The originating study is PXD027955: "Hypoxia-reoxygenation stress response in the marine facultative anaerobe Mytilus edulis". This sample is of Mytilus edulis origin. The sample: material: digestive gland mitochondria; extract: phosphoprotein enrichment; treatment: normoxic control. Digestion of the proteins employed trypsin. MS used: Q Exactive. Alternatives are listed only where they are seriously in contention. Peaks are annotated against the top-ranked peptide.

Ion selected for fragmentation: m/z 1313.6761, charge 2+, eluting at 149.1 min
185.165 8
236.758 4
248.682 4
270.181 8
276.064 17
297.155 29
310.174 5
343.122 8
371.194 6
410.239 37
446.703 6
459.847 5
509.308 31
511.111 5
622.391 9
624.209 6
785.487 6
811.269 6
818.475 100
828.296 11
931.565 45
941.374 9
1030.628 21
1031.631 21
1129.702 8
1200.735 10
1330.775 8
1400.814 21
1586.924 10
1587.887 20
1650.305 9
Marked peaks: y_2 at 310.174, y_7 at 818.475, y_8 at 931.565, y_9 at 1030.628, y_10 at 1129.702, y_11 at 1200.735, y_13 at 1400.814, b_3 at 270.181, a_2 at 185.165, internal C(cam)D at 276.064, internal PAQ at 297.155, internal AEAV at 371.194, internal LPAQ at 410.239, internal PAQLV at 509.308, y_9 M+1 at 1031.631
Putative peptide: VIGFC(cam)DYNAWAEAVVLPAQLVYK
Conf.: probable
Runners-up: n/a
Modifications: carbamidomethylation on C5; Chemical formula: C124H184N28O33S; Bond coverage: 8 of 22; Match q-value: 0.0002; Measured neutral mass: 2625.338 Da; Order not fixed by the main ion series: V1-G3, F4-W10, A11-E12, P17-V21, Y22-K23